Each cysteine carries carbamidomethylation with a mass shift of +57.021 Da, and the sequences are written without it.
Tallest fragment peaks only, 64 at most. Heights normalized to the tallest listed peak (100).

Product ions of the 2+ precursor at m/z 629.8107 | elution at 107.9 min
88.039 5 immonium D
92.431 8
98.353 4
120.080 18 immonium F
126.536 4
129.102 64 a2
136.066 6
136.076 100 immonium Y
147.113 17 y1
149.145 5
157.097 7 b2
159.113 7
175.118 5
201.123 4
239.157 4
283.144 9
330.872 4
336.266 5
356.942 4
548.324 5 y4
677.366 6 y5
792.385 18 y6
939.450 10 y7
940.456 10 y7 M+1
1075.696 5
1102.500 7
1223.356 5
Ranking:
  GVYFDECLKK [0.99]
Modifications: only the fixed ones; Error: +0.4 ppm; Explained intensity: 75%; Bond coverage: 6 of 9; Source protein: Cysteine desulfurase IscS (iscS, O25008); Location: 83-92; Protein's organism: Helicobacter pylori

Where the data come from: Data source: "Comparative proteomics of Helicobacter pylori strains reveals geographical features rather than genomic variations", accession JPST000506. The sample: organism: Helicobacter pylori. Proteolysis was carried out with trypsin.